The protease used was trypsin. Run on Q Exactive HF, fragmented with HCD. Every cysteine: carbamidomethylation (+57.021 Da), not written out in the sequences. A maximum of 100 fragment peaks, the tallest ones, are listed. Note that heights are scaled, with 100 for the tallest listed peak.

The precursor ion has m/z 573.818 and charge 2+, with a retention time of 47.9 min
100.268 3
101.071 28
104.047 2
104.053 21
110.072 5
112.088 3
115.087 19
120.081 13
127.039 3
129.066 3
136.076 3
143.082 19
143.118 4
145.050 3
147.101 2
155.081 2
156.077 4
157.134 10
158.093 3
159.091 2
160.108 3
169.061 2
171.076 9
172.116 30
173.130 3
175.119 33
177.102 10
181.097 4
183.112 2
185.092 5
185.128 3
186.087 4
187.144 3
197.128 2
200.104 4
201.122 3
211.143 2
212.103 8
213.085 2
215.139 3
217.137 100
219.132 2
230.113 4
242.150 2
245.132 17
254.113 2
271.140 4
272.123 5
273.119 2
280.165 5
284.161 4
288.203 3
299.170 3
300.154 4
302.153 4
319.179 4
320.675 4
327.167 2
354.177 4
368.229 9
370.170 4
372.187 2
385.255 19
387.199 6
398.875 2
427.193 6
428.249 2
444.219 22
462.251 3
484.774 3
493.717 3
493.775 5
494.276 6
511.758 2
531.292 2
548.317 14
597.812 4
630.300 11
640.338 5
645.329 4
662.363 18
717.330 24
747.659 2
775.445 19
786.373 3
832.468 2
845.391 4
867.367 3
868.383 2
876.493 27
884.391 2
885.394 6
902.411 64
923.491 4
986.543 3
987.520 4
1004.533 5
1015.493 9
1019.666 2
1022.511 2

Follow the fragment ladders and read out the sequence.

The precursor m/z of 573.818 at charge 2+ translates to a neutral mass of 1145.621 Da.

y series read C-terminus first; origin at water plus a proton (19.018):
y1 175.119: +156.101 = R
y2 288.203: +113.084 = L/I
y3 385.255: +97.052 = P
y4 548.317: +163.062 = Y
y5 662.363: +114.046 = N
y6 775.445: +113.082 = L/I
y7 876.493: +101.048 = T
Gap from the last y ion to MH+: 270.14 = maybe N + R; order not shown

Starting from a proton (1.007), the b series reads from the N-terminus:
b2 143.082: +142.075 = a mass that would fit A + A
b3 271.140: +128.058 = Q
b4 372.187: +101.047 = T

That gives [gap 142.075]QTLNYPLR; these steps do not settle the rest. L = Leu or Ile.

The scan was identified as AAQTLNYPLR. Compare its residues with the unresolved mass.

- AA: calculated 142.074, observed 142.075
The peptide's calculated mass is 1145.619 Da.

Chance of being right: 0.99
Peak assignments: y1 = 175.119 | y2 = 288.203 | y3 = 385.255 | y4 = 548.317 | y5 = 662.363 | y6 = 775.445 | y7 = 876.493 | b2 = 143.082 | b3 = 271.140 | b4 = 372.187 | y1-NH3 = 158.093 | y3-NH3 = 368.229 | y4-NH3 = 531.292 | y5-NH3 = 645.329 | y8-H2O = 986.543 | y8-NH3 = 987.520 | y8-H2O 2+ = 493.775 | b3-NH3 = 254.113 | b4-H2O = 354.177 | a2 = 115.087 | immonium Q = 101.071 | immonium R-NH3 = 112.088 | immonium Y = 136.076 | y8-H2O 2+ M+1 = 494.276
Further peaks fit a co-eluting peptide: MIGQSWGPDR (2+, m/z 573.77): b2 = 245.132 | b3 = 302.153 | y3 = 387.199 | y4 = 444.219 | y5 = 630.300 | y6 = 717.330 | y7 = 845.391 | y8 = 902.411 | y9 = 1015.493